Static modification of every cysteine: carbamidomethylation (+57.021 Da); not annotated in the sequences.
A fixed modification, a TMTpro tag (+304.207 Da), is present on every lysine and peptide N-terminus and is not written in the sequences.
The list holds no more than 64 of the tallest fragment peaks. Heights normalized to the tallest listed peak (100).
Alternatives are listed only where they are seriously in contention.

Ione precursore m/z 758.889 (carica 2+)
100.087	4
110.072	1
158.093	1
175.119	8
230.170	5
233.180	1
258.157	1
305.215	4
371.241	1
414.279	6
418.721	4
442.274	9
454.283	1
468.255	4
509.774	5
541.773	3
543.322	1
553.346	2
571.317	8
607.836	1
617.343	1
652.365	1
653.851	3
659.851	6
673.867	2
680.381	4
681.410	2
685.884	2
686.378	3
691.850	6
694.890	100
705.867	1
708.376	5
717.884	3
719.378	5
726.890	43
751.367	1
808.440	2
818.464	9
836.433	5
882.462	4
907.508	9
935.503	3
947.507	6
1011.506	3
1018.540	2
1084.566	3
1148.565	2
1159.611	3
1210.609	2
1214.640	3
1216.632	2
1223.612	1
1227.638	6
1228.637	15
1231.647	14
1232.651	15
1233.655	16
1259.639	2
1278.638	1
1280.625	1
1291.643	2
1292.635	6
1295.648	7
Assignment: HEHQVM[Oxidation]LM[Oxidation]R
Certainty: 99%
Alternative assignments: none
Mods: oxidation on M6 and oxidation on M8 | Elemental formula: C57[13C]7H106N18[15N]2O18S2 | Theoretical neutral mass: 1515.7611 Da | Matched intensity: 33% | Cleavages seen: 7 of 8 | Source protein: Non-POU domain-containing octamer-binding protein (NONO, Q15233) | Protein positions: 305-313 | Protein's organism: Homo sapiens | Precursor neutral mass: 1515.763 Da | Residues whose order the peaks leave open: L7-M8
Explained peaks:
  175.119 y1
  442.274 b1
  571.317 b2
  708.376 b3
  836.433 b4
  418.721 b4++
  935.503 b5
  468.255 b5++
  541.773 b6++
  158.093 y1-NH3
  258.157 y2-CH4SO
  371.241 y3-CH4SO
  617.343 y5-CH4SO
  882.462 y7-CH4SO
  1011.506 y8-CH4SO
  1018.540 b6-CH4SO
  414.279 a1
  543.322 a2
  680.381 a3
  808.440 a4
  907.508 a5
  726.890 p-CH4SO++
  110.072 imm H
  305.215 cleaved tag

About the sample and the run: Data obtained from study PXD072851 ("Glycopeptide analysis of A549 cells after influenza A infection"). Sample conditions: organism: Homo sapiens; influenza A virus; strain: A549; material: cells; fraction: F13. The digestion used trypsin. Fragmentation was done with HCD.